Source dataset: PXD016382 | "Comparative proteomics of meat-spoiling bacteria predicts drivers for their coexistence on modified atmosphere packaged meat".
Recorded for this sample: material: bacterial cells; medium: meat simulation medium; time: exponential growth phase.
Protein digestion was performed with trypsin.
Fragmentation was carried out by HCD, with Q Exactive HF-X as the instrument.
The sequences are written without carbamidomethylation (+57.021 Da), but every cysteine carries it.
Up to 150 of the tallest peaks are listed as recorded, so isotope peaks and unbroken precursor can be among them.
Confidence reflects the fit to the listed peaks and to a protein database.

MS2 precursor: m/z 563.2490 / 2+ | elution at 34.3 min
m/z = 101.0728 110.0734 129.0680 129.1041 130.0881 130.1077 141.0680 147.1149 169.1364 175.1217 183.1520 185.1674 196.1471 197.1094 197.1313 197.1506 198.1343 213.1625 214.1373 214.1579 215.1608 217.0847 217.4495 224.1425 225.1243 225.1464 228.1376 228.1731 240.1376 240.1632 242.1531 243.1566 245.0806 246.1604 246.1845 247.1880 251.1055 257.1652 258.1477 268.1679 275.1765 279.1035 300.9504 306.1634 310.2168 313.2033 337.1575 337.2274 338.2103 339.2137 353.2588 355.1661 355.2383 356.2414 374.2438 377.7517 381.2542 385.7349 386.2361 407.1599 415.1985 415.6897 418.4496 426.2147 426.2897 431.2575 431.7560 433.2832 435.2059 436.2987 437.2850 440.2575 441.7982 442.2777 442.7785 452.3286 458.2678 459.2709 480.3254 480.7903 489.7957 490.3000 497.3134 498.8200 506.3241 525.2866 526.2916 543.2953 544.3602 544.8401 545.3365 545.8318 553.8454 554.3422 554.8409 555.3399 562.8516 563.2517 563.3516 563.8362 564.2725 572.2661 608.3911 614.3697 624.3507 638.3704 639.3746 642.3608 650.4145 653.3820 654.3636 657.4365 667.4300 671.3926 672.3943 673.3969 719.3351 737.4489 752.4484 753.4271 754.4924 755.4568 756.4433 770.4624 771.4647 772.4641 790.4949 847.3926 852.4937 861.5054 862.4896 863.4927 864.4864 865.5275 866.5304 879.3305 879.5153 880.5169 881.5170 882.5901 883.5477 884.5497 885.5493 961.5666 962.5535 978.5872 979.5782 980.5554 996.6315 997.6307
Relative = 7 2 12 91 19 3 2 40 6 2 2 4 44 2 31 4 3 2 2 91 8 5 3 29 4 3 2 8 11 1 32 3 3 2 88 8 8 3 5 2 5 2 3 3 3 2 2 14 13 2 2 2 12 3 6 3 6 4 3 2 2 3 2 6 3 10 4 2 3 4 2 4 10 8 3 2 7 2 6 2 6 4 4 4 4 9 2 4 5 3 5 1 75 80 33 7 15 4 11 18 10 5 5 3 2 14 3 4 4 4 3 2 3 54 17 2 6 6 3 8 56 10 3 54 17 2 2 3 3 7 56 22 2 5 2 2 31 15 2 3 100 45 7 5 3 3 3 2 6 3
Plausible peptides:
#1 DYQFHEMR - 0.90
Modifications: none
Elemental formula: C49H68N14O15S
Bond coverage: 6 of 7
Measured neutral mass: 1124.483 Da
Order taken from the database: D1-Y2
Peaks accounted for: 251.1055: a2; 101.0728: imm. Q; 719.3351: y5; 572.2661: y4; 563.2517: prec^2; 306.1634: y2; 847.3926: y6; 415.6897: y6-NH3^2; 435.2059: y3; 110.0734: imm. H; 415.1985: y6-H2O^2; 175.1217: y1; 279.1035: b2; 407.1599: b3
Likely interfering peptide: DEKPLGIVQK, 2+, precursor 563.83. Ions: 147.1149: y1; 245.0806: b2; 374.2438: y3; 657.4365: y6; 754.4924: y7; 852.4937: b8; 882.5901: y8; 980.5554: b9